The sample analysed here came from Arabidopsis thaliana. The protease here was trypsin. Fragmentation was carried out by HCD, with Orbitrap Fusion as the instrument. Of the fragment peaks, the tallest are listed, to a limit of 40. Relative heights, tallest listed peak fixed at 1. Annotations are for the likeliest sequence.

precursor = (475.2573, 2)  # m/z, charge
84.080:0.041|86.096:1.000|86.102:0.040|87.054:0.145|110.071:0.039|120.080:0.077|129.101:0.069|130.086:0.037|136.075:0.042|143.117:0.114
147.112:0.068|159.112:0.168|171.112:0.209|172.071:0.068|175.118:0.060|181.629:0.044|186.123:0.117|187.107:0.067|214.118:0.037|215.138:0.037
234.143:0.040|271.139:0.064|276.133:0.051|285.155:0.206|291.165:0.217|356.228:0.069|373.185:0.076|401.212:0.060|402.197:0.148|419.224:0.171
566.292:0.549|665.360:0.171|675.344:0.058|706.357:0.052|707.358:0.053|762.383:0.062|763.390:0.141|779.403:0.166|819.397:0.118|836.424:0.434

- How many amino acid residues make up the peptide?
  A total of 9 residues.

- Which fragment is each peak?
  147.11 is y1; 234.14 is y2; 291.17 is y3; 419.22 is y4; 566.29 is y5; 665.36 is y6; 779.40 is y7; 836.42 is y8; 171.11 is b2; 285.16 is b3; 129.10 is y1-18; 130.09 is y1-17; 401.21 is y4-18; 402.20 is y4-17; 762.38 is y7-17; 819.40 is y8-17; 143.12 is a2; 172.07 is internal GN; 186.12 is internal NV-28; 214.12 is internal NV; 271.14 is internal GNV; 276.13 is internal FQ; 84.08 is immonium K-17; 86.10 is immonium L/I; 87.05 is immonium N; 120.08 is immonium F

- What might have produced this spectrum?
  LGNVFQGSK [almost certain, 99%]